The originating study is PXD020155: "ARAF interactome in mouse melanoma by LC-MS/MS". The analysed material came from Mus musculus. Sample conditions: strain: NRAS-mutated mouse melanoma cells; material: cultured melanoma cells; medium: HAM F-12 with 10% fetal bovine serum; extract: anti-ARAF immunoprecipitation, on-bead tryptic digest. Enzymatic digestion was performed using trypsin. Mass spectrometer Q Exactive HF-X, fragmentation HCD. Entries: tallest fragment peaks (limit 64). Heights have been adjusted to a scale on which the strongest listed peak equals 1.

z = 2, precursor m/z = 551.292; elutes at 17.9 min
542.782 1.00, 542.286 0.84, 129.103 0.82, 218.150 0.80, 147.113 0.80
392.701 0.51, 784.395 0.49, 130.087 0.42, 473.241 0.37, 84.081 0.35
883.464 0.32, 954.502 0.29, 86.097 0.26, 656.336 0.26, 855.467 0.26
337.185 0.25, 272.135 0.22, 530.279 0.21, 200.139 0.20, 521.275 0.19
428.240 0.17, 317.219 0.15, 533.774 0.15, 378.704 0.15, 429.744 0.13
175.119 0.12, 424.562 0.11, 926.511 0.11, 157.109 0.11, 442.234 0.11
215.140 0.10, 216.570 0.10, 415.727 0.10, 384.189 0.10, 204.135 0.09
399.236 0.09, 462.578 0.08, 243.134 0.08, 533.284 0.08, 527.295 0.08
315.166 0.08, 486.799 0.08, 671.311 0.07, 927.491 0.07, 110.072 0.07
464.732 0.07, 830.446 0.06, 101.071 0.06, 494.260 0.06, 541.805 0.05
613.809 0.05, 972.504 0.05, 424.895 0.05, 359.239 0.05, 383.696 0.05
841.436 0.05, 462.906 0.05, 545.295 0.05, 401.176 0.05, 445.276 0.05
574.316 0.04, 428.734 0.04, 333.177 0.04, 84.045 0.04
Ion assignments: {"175.119": "y1 +R", "359.239": "y3 +LA", "830.446": "y7", "415.727": "y7++", "473.241": "y8++ +D", "272.135": "b2 +RD", "401.176": "b3 +E", "157.109": "y1-H2O", "527.295": "y5-H2O", "464.732": "y8-NH3++", "542.286": "precursor-H2O++", "542.782": "precursor-NH3++", "84.045": "E-H2O immonium", "86.097": "L/I immonium"}
Top hit: RDERGELAR (secure)
Modifications: none; Calculated monoisotopic mass: 1100.5687 Da; Cleavages seen: 5 of 8; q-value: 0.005; Protein match: E3 ubiquitin-protein ligase RBBP6 (Rbbp6, P97868); Species: Mus musculus; Order not fixed by the main ion series: R4-E6, L7-A8
Probable co-eluting peptide: IERQEQVAK (2+, m/z 550.81): y1 147.113, y2 218.150, b2 243.134, y3 317.219, b3 399.236, y4 445.276, y5 574.316, b5 656.336, b6 784.395, b7 883.464, b8 954.502